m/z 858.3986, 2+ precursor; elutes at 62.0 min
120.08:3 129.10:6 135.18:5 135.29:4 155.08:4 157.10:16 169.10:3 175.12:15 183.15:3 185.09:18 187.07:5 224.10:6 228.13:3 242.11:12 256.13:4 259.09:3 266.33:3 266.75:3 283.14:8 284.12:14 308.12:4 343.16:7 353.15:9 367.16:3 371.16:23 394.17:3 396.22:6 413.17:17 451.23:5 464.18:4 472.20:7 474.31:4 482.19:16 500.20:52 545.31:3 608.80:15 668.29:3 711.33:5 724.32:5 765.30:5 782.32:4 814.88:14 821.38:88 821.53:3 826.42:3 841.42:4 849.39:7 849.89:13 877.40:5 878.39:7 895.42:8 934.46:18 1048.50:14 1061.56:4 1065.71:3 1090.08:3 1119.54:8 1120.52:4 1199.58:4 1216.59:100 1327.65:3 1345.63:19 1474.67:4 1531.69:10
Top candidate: SPGEEPANLPSGEFER - almost certain, 99%
Formula: C73H110N20O28
Cleavages seen: 12 of 15
Protein: Plastocyanin-like domain-containing protein (AXG93_3846s1000, A0A176VKT5)
Position in protein: 147-162
Protein's organism: Marchantia polymorpha
Measured neutral mass: 1714.783 Da
Residues whose order the peaks leave open: S11-E13, F14-E15
Assigned peaks:
y1: 175.12
y3: 451.23
y6: 724.32
y7: 821.38
y8: 934.46
y9: 1048.50
y10: 1119.54
y11: 1216.59
y11++: 608.80
y12: 1345.63
y13: 1474.67
y14: 1531.69
y15++: 814.88
b2: 185.09
b3: 242.11
b4: 371.16
b5: 500.20
b7: 668.29
b8: 782.32
b9: 895.42
y11-NH3: 1199.58
b3-H2O: 224.10
b4-H2O: 353.15
b5-H2O: 482.19
b8-NH3: 765.30
b9-H2O: 877.40
b9-NH3: 878.39
a2: 157.10
a4: 343.16
a5: 472.20
parent-H2O++: 849.39
parent-NH3++: 849.89
internal-PG: 155.08
internal-PA: 169.10
internal-GE: 187.07
internal-NL: 228.13
internal-EE: 259.09
internal-PAN: 283.14
internal-PGE: 284.12
internal-PANL: 396.22
internal-PGEE: 413.17
imm(F): 120.08

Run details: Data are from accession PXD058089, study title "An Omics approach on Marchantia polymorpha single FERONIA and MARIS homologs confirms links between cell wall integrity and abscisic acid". The analysed material came from Marchantia polymorpha. Conditions of this sample: run type: fraction series; material: thallus with rhizoids; pooled conditions: Tak-1, Tak-2, Mpfer-1, Mpmri-1; extract: strong cation exchange fractionation; fraction: SCX fraction 5. Cleavage enzyme: trypsin. Instrument: Q Exactive Plus, HCD.